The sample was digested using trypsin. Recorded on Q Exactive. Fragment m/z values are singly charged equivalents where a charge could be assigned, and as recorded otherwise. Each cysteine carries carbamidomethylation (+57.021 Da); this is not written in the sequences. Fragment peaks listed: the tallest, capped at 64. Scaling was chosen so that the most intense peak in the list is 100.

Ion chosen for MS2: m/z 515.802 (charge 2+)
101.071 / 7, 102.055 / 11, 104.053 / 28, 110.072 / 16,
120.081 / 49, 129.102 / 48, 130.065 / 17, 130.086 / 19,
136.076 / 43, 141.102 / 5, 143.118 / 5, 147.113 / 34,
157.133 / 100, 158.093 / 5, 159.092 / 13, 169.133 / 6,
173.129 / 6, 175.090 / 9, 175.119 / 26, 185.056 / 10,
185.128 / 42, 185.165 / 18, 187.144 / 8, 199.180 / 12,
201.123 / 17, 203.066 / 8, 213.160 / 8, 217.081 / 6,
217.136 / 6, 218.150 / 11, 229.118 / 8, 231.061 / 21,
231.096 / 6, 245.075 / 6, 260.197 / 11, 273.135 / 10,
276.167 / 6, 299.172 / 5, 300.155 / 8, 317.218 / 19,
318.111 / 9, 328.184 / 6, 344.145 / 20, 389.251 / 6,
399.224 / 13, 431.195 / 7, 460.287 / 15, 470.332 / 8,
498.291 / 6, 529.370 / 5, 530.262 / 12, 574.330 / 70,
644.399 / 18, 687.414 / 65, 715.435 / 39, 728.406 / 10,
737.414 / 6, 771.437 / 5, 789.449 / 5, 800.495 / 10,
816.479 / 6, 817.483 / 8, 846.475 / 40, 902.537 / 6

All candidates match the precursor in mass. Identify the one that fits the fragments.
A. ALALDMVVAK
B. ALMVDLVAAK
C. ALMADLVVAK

ALMADLVVAK, choice C.

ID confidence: 0.99
Marked peaks: 104.053 (M immonium), 129.102 (y1-H2O), 130.086 (y1-NH3), 147.113 (y1), 157.133 (a2), 185.128 (b2), 201.123 (y2-NH3), 218.150 (y2), 300.155 (internal ADL), 317.218 (y3), 318.111 (internal MAD), 328.184 (internal DLV), 399.224 (internal ADLV), 431.195 (internal LMAD), 529.370 (y5), 644.399 (y6), 715.435 (y7), 846.475 (y8)